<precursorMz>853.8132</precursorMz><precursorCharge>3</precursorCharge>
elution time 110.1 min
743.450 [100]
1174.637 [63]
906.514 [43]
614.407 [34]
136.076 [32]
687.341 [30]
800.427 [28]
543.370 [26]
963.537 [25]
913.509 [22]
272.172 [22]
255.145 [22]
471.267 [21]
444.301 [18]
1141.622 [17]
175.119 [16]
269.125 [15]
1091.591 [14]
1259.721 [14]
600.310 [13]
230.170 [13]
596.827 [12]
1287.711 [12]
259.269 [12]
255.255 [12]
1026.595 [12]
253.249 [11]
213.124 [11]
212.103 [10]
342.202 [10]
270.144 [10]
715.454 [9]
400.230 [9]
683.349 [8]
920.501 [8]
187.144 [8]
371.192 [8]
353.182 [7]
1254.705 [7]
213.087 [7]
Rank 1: [TMT6plex]-TIVAEYGQTILDLLLSEAQPR
Match probability: 0.99
Modifications: a TMT 6/10/11-plex tag on the N-terminus; Monoisotopic mass: 2558.4159 Da; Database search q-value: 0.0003; Residues whose order the peaks leave open: T1-I2, T9-I10
Peak labels: 136.08 (immonium Y), 175.12 (y1), 230.17 (tag ion), 255.15 (y2-NH3), 272.17 (y2), 342.20 (internal ILD), 400.23 (y3), 444.30 (b2), 471.27 (y4), 543.37 (b3), 600.31 (y5), 614.41 (b4), 687.34 (y6), 715.45 (a5), 743.45 (b5), 800.43 (y7), 906.51 (b6), 913.51 (y8), 963.54 (b7), 1026.60 (y9), 1091.59 (b8), 1141.62 (y10), 1174.64 (b9-H2O), 1254.71 (y11), 1287.71 (b10-H2O)

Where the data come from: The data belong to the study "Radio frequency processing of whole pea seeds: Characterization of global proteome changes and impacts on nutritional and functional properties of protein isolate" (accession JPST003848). Biological source: Lathyrus oleraceus subsp. oleraceus. Recorded for this sample: material: seed protein isolate. Cleavage enzyme: trypsin. For these measurements the instrument was Q Exactive.